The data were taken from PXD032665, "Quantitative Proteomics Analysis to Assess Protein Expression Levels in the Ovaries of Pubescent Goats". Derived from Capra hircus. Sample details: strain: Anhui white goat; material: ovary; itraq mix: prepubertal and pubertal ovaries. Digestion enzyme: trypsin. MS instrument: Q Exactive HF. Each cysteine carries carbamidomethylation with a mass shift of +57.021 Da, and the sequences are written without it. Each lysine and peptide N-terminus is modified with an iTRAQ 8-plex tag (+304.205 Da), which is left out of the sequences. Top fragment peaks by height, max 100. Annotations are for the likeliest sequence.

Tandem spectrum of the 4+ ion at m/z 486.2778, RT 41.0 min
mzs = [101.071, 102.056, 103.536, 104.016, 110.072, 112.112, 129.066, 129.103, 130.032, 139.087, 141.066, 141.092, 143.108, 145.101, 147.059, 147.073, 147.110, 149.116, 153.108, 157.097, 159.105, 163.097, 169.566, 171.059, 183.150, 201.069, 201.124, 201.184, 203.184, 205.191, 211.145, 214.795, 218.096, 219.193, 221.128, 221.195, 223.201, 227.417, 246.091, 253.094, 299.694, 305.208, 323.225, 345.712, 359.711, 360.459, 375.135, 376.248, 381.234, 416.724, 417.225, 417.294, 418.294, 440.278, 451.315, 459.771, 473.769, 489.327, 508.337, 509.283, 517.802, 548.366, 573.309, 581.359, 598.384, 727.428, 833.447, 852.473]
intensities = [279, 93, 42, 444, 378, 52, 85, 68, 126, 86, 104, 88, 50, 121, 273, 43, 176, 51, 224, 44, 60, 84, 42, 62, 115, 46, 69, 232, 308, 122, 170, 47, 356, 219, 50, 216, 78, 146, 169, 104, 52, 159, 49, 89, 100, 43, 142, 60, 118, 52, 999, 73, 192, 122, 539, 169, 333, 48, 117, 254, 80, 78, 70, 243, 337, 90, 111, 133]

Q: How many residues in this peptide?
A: 11 residues long.

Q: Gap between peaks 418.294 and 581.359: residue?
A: The spacing comes out at 163.065. That corresponds to tyrosine (Y), residue mass 163.063.

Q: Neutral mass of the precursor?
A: M = (m/z − 1.00728) × 4 = 1941.082 Da.

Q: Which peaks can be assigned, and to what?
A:
imm(Q) 101.071
imm(H) 110.072
y2^2+ 299.694
whole tag 305.208
b3^2+ 359.711
b4^2+ 417.225
b1 418.294
y1 451.315
b5^2+ 473.769
b6^2+ 509.283
b7^2+ 573.309
b2 581.359
y2 598.384
b4 833.447

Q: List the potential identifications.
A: LYHDIAQQAFK
Reliability: 99%

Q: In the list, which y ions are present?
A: y1 and y2.